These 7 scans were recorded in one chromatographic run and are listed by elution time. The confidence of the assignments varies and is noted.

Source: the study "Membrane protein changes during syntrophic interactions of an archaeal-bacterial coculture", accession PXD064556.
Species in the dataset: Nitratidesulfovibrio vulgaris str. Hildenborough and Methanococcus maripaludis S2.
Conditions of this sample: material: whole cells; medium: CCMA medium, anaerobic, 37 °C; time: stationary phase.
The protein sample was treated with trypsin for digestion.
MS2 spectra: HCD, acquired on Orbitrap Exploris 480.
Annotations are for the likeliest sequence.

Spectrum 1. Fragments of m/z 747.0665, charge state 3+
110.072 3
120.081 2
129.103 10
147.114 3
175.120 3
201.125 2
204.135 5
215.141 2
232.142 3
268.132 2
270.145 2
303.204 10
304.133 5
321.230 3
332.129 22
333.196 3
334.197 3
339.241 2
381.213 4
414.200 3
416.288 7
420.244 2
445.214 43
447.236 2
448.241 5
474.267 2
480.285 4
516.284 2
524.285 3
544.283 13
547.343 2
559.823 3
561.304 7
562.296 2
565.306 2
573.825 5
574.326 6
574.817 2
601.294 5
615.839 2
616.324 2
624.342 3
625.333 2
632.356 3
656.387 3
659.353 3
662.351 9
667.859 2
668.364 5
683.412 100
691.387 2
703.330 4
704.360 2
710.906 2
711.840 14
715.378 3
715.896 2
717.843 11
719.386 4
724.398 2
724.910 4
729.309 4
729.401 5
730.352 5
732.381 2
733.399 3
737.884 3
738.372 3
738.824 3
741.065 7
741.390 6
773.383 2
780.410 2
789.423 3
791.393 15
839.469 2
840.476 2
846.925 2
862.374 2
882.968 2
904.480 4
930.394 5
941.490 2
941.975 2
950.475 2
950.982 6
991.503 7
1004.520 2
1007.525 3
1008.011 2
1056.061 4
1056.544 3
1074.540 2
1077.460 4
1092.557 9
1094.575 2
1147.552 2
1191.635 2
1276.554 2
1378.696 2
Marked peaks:
- 175.120: y1
- 232.142: y2
- 474.267: y4
- 561.304: y5
- 662.351: y6
- 791.393: y7
- 904.480: y8
- 991.503: y9
- 1092.557: y10
- 1191.635: y11
- 950.475: y18^2
- 339.241: b3
- 547.343: b5
- 733.399: b7
- 524.285: b10^2
- 573.825: b11^2
- 624.342: b12^2
- 667.859: b13^2
- 724.398: b14^2
- 882.968: b17^2
- 544.283: y5-17
- 773.383: y7-18
- 1074.540: y10-18
- 941.490: y18-18^2
- 941.975: y18-17^2
- 321.230: b3-18
- 715.378: b7-18
- 565.306: b11-17^2
- 615.839: b12-17^2
- 659.353: b13-17^2
- 715.896: b14-17^2
- 780.410: b15-17^2
- 741.065: precursor-17^3
- 110.072: Imm-H
- 574.326: b11^2+i
- 668.364: b13^2+i
- 950.982: y18^2+i
Putative IDs:
- KPIHAGEKGEVTSIETSLEGR as its M+1 isotope, 0.99
PTMs: none | Formula: C95H160N28O34 | Explained intensity: 28%

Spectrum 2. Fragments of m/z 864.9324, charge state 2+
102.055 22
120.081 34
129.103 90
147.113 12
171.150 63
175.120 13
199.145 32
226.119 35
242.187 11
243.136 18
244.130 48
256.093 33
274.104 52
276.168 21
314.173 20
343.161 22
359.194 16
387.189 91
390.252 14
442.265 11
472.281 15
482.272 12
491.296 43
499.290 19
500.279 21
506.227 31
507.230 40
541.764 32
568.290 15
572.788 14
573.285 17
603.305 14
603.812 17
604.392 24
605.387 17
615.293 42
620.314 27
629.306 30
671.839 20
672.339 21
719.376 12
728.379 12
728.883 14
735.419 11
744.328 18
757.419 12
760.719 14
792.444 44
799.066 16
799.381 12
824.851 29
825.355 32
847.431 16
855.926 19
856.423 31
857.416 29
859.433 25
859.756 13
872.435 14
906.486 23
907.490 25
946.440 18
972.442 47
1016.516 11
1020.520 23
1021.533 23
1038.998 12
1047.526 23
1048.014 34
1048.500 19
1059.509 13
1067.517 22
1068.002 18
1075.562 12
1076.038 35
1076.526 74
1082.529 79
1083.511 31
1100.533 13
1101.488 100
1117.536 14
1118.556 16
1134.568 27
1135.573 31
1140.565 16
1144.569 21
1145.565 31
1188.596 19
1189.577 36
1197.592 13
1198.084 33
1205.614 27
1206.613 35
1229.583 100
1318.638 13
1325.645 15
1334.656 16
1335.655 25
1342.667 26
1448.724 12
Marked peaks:
- 175.120: y1
- 276.168: y2
- 629.306: y5
- 744.328: y6
- 857.416: y7
- 972.442: y8
- 1101.488: y9
- 1229.583: y10
- 615.293: y10^2
- 1342.667: y11
- 671.839: y11^2
- 728.379: y12^2
- 274.104: b3
- 387.189: b4
- 500.279: b5
- 757.419: b7
- 872.435: b8
- 1325.645: y11-17
- 719.376: y12-18^2
- 256.093: b3-18
- 359.194: a4
- 472.281: a5
- 855.926: precursor-18^2
- 856.423: precursor-17^2
- 102.055: Imm-E
- 672.339: y11^2+i
- 728.883: y12^2+i
Putative IDs:
- GSELIKEDLDH(ox)AETR, 0.70
- none of these, 0.30

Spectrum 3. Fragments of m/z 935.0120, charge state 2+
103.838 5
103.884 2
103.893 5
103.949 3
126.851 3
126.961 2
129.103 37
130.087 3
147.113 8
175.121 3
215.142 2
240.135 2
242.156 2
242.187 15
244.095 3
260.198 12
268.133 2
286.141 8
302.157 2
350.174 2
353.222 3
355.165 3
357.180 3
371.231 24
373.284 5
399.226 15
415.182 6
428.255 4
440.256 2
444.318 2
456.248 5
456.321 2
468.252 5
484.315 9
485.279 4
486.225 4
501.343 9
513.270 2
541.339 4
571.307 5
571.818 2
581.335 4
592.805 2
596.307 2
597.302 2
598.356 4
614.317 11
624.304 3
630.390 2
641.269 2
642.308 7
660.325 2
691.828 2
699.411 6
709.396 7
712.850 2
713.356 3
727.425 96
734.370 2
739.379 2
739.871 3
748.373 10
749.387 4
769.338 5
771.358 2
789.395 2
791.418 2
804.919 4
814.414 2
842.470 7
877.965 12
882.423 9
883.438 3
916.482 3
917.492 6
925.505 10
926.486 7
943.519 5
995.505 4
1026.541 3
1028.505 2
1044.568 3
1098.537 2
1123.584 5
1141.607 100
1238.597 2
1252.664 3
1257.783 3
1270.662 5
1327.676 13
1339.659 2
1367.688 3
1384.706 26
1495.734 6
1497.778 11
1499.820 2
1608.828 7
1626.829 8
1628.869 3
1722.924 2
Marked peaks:
- 147.113: y1
- 260.198: y2
- 373.284: y3
- 444.318: y4
- 501.343: y5
- 630.390: y6
- 727.425: y7
- 842.470: y8
- 943.519: y9
- 1044.568: y10
- 1141.607: y11
- 571.307: y11^2
- 1270.662: y12
- 1327.676: y13
- 1384.706: y14
- 1497.778: y15
- 749.387: y15^2
- 1626.829: y16
- 877.965: y17^2
- 242.187: b2
- 371.231: b3
- 484.315: b4
- 541.339: b5
- 598.356: b6
- 925.505: b9
- 1026.541: b10
- 1367.688: b13
- 712.850: b14^2
- 1495.734: b15
- 748.373: b15^2
- 1608.828: b16
- 804.919: b16^2
- 129.103: y1-18
- 130.087: y1-17
- 926.486: y9-17
- 1252.664: y12-18
- 353.222: b3-18
- 581.335: b6-17
- 709.396: b7-18
- 1123.584: b11-18
- 739.379: b15-18^2
- 739.871: b15-17^2
- 456.321: a4
- 244.095: internal GGE
- 355.165: internal PEGA
- 357.180: internal ELGG
- 415.182: internal PTTD
- 428.255: internal KELG
- 713.356: b14^2+i
Putative IDs:
- IKELGGEPTTDPEGAIIK as its M+1 isotope, 0.99
PTMs: none | Formula: C82H138N20O29 | Explained intensity: 75%

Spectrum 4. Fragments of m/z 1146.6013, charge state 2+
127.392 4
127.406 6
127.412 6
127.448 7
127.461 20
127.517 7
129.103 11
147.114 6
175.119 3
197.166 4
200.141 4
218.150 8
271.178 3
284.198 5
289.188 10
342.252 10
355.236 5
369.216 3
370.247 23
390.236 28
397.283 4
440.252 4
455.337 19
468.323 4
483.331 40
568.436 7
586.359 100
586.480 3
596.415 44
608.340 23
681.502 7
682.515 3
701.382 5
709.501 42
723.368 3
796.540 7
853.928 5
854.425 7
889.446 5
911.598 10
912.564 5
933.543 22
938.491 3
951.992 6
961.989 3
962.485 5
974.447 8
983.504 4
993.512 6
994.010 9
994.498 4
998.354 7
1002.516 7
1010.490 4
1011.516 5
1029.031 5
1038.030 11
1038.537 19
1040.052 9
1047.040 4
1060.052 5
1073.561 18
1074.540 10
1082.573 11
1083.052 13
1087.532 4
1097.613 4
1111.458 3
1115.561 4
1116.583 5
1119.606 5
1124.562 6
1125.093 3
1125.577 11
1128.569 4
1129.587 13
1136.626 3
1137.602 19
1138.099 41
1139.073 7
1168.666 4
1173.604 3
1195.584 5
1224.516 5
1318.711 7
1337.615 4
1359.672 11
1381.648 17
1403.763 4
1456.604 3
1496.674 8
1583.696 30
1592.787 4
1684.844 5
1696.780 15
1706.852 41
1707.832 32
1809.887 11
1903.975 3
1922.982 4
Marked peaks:
- 147.114: y1
- 218.150: y2
- 289.188: y3
- 390.236: y4
- 586.359: y6
- 701.382: y7
- 889.446: y9
- 1173.604: y12
- 1359.672: y14
- 1496.674: y15
- 1583.696: y16
- 1696.780: y17
- 1809.887: y18
- 1922.982: y19
- 961.989: y19^2
- 1011.516: y20^2
- 1047.040: y21^2
- 200.141: b2
- 271.178: b3
- 370.247: b4
- 483.331: b5
- 596.415: b6
- 709.501: b7
- 796.540: b8
- 933.543: b9
- 1119.606: b11
- 1403.763: b14
- 1706.852: b17
- 853.928: b17^2
- 951.992: b19^2
- 1002.516: b20^2
- 1038.030: b21^2
- 1073.561: b22^2
- 129.103: y1-18
- 1038.537: y21-17^2
- 993.512: b20-18^2
- 994.010: b20-17^2
- 1029.031: b21-18^2
- 342.252: a4
- 455.337: a5
- 681.502: a7
- 1137.602: precursor-18^2
- 1138.099: precursor-17^2
- 284.198: internal AVI
- 355.236: internal AAVI
- 369.216: internal PVTA
- 397.283: internal AVIL
- 440.252: internal PVTAA
- 854.425: b17^2+i
- 962.485: y19^2+i
Putative IDs:
- KAAVILISDGEANVGMDPVTAAK and a sodium ion in place of a proton (+21.982 Da), position not fixed by the fragments, 0.90

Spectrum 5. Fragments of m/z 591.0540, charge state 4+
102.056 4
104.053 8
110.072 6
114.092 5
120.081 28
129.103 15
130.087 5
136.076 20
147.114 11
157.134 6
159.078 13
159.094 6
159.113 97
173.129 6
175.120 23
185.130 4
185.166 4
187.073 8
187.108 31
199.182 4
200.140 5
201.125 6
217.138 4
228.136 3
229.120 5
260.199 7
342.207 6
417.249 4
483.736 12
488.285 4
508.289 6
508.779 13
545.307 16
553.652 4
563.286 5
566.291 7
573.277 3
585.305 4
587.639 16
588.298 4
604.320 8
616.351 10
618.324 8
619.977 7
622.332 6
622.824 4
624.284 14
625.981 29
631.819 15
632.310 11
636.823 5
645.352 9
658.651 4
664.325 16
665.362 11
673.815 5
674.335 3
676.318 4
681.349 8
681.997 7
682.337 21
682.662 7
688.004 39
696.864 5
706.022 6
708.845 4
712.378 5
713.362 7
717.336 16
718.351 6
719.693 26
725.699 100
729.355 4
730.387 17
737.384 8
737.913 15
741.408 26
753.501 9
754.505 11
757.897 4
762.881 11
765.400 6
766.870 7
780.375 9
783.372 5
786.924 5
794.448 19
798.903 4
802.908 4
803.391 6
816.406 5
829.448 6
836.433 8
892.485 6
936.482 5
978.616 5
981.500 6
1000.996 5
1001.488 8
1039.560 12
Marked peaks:
- 175.120: y1
- 417.249: y3
- 488.285: y4
- 545.307: y5
- 616.351: y6
- 730.387: y7
- 829.448: y8
- 696.864: y13^2
- 802.908: y15^2
- 587.639: y16^3
- 625.981: y17^3
- 664.325: y18^3
- 688.004: y19^3
- 725.699: y20^3
- 187.108: b2
- 717.336: b13^2
- 766.870: b14^2
- 816.406: b15^2
- 712.378: y7-18
- 713.362: y7-17
- 836.433: b8-18
- 159.113: a2
- 157.134: internal LA-28
- 159.078: internal AD-28
- 185.130: internal LA
- 187.073: internal AD
- 102.056: Imm-E
Putative IDs:
- SVLADDRPDVVIDVVNAGALER and a potassium ion in place of a proton (+37.956 Da), position not fixed by the fragments, 0.90

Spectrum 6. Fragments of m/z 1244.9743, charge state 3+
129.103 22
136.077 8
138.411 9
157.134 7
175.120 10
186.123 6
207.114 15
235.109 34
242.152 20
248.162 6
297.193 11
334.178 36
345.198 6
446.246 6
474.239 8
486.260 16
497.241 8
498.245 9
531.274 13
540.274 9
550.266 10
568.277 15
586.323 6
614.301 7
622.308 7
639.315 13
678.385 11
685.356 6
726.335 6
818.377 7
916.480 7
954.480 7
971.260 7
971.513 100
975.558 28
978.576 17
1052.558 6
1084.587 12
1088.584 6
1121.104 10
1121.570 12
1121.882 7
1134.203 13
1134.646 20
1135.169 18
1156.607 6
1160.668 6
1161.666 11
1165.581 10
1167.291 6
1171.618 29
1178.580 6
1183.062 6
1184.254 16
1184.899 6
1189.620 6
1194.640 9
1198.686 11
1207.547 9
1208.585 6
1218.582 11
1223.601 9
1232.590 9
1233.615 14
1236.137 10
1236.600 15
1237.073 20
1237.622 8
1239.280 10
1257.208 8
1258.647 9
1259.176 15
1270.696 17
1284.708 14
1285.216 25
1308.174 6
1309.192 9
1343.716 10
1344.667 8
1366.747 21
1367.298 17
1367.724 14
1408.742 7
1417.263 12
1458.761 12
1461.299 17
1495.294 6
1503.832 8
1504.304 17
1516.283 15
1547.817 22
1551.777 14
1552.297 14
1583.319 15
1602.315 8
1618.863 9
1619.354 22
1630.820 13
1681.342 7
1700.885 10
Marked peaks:
- 248.162: y2
- 678.385: y6
- 975.558: y9
- 1160.668: y11
- 235.109: b2
- 334.178: b3
- 497.241: b4
- 568.277: b5
- 639.315: b6
- 726.335: b7
- 129.103: y1-18
- 550.266: b5-18
- 207.114: a2
- 136.077: Imm-Y
- 1161.666: y11+i
Putative IDs:
- SFVYAASSSTYGDEPTLPKVEDIIGKPLSPYAVTK as its M+2 isotope, 0.90
PTMs: none | Formula: C171H264N38O55 | Explained intensity: 18%

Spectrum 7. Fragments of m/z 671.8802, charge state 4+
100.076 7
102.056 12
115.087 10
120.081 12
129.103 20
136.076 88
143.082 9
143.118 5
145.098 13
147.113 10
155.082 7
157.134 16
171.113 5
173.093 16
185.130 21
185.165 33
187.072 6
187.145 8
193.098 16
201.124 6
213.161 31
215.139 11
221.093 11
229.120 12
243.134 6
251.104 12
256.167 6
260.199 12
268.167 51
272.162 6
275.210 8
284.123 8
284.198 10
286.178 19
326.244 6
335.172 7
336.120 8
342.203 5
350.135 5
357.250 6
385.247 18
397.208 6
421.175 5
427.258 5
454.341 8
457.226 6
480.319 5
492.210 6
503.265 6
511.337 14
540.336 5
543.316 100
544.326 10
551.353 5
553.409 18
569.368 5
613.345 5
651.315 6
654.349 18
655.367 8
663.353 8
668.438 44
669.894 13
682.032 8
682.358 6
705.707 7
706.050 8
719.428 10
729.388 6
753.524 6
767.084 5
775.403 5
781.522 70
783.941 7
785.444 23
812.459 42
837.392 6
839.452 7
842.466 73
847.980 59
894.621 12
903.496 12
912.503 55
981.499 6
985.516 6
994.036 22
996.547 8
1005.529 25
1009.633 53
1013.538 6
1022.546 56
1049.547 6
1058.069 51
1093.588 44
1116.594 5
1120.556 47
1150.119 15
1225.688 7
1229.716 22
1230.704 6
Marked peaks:
- 147.113: y1
- 275.210: y2
- 511.337: y4
- 256.167: y4^2
- 996.547: y8
- 1225.688: y10
- 613.345: y10^2
- 669.894: y11^2
- 719.428: y12^2
- 783.941: y13^2
- 812.459: y14^2
- 847.980: y15^2
- 912.503: y16^2
- 994.036: y17^2
- 1022.546: y18^2
- 682.032: y18^3
- 1058.069: y19^2
- 705.707: y19^3
- 1093.588: y20^2
- 729.388: y20^3
- 1150.119: y21^2
- 767.084: y21^3
- 173.093: b2
- 286.178: b3
- 385.247: b4
- 569.368: b6
- 129.103: y1-18
- 357.250: y3-17
- 839.452: y15-17^2
- 903.496: y16-18^2
- 985.516: y17-17^2
- 1013.538: y18-18^2
- 1049.547: y19-17^2
- 155.082: b2-18
- 268.167: b3-18
- 480.319: b5-18
- 551.353: b6-18
- 842.466: b9-18
- 145.098: a2
- 115.087: internal AA-28
- 143.082: internal AA
- 157.134: internal LA-28
- 185.130: internal LA
- 185.165: internal IV-28
- 187.072: internal GE
- 187.145: internal TI-28
- 193.098: internal GY-28
- 201.124: internal EV-28
- 213.161: internal IV
- 215.139: internal TI
- 221.093: internal GY
- 229.120: internal EV
- 243.134: internal EL
- 284.198: internal VLA
- 326.244: internal IVL
- 342.203: internal EVL
- 350.135: internal GYE
- 421.175: internal AGYE
- 102.056: Imm-E
- 136.076: Imm-Y
Putative IDs:
- ATIVLAAGYEAGEVLTKELQDHVKK as its M+1 isotope, 0.99
PTMs: none | Formula: C120H199N31O38 | Explained intensity: 62%